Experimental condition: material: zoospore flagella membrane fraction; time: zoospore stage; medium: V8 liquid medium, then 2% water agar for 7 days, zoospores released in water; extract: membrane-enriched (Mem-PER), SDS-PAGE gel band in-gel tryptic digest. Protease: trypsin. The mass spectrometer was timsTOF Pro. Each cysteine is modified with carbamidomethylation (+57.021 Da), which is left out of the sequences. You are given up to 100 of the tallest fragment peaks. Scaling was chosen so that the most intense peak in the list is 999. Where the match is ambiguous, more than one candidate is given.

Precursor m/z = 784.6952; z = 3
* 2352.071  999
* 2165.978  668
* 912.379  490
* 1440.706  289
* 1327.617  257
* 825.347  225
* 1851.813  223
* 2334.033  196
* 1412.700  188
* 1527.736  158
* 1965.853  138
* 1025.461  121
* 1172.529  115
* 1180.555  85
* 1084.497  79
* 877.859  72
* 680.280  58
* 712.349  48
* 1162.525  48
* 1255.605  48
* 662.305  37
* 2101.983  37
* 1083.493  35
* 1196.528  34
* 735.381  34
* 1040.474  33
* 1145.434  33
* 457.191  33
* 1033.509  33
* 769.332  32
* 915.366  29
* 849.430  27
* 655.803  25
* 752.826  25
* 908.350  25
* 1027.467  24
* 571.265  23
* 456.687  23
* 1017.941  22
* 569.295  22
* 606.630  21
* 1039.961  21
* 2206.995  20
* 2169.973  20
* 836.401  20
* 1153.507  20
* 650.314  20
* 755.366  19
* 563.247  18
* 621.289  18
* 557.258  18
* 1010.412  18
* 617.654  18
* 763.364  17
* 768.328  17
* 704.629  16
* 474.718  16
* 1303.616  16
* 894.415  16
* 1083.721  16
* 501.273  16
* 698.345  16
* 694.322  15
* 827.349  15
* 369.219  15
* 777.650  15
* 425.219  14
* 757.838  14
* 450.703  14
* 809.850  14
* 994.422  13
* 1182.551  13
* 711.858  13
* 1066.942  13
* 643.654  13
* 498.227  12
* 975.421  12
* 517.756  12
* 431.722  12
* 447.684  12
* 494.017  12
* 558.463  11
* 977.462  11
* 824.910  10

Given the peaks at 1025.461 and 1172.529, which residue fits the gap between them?
Here the gap is 147.068, a match for phenylalanine (F) with its residue mass of 147.068.

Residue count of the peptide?
Its length is 22 residues.

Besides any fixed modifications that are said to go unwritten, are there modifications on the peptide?
Yes. Modification list: oxidation on M11.

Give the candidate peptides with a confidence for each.
SVSINPHNPSM[Oxidation]FISGSCDSTAK [very high, 98%]

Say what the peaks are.
b4-H2O = 369.219; b8²⁺ = 425.219; y9-H2O²⁺ = 447.684; y9²⁺ = 456.687; b5 = 501.273; b12-NH3²⁺ = 655.803; b13-H2O²⁺ = 711.858; b13-NH3²⁺ = 712.349; b7 = 735.381; b14-H2O²⁺ = 755.366; precursor-CH4SO³⁺ = 763.364; y7 = 768.328; y8 = 825.347; b16²⁺ = 836.401; b8 = 849.430; y9 = 912.379; y10 = 1025.461; b10 = 1033.509; y19²⁺ = 1039.961; y20²⁺ = 1083.493; b11-H2O = 1162.525; y11 = 1172.529; b11 = 1180.555; b12 = 1327.617; a13 = 1412.700; b13 = 1440.706; b14 = 1527.736; y17 = 1851.813; y18 = 1965.853; y20-CH4SO = 2101.983; y20 = 2165.978; precursor = 2352.071

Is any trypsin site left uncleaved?
No missed sites.

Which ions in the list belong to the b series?
b5, b7, b8, b10, b11, b12, b13, b14 and b16.